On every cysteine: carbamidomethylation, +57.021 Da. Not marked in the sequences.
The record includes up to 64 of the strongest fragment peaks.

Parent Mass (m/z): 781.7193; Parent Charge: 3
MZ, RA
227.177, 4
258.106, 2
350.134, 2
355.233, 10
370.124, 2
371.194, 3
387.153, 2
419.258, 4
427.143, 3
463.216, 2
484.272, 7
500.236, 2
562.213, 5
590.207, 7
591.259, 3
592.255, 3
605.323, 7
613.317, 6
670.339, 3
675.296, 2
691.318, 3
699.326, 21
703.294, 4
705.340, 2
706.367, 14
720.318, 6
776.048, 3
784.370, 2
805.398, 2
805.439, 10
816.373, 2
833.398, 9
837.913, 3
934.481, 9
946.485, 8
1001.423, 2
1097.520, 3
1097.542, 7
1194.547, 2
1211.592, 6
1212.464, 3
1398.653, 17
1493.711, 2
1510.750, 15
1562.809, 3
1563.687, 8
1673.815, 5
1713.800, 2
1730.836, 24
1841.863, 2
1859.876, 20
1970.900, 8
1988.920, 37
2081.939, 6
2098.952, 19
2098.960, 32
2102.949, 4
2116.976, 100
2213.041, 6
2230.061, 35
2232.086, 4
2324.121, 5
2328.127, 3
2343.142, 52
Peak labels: 419.258 y4, 605.323 y6 +GE, 706.367 y7 +T, 805.439 y8 +V, 934.481 y9 +E, 1097.542 y10 +Y, 1211.592 y11 +N, 1510.750 y13 +IW, 1673.815 y14 +Y, 1730.836 y15 +G, 1859.876 y16 +E, 1988.920 y17 +E, 2116.976 y18 +Q, 2230.061 y19 +L, 227.177 b2 +IL, 355.233 b3 +Q, 484.272 b4 +E, 613.317 b5 +E, 670.339 b6 +G, 833.398 b7 +Y, 946.485 b8 +I, 1493.711 y13-NH3, 1713.800 y15-NH3, 1841.863 y16-H2O, 1970.900 y17-H2O, 2098.960 y18-H2O, 2213.041 y19-NH3, 816.373 b7-NH3, 776.048 p-NH3³⁺, 2343.142 p, 258.106 int QE, 350.134 int EGY, 371.194 int LQE, 387.153 int QEE, 463.216 int EGYI, 500.236 int LQEE
Likeliest peptide: ILQEEGYIWNYEVTGEGSKK
Confidence: very strong
PTMs: none; Elemental formula: C106H159N25O35; Monoisotopic mass: 2342.1430 Da; Mass error: -3.0 ppm; Matched intensity: 76%; From protein: Small ribosomal subunit protein uS8 (rpsH, B2UQM4); Protein's organism: Akkermansia muciniphila

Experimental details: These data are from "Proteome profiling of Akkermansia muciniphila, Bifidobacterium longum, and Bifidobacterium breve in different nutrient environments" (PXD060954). The specimen is from Akkermansia muciniphila ATCC BAA-835. Experimental condition: strain: ATCC BAA-835; treatment: monoculture; medium: BHI base medium; material: cell pellet; time: 24 h. The peptides result from digestion with trypsin. MS instrument: timsTOF Pro.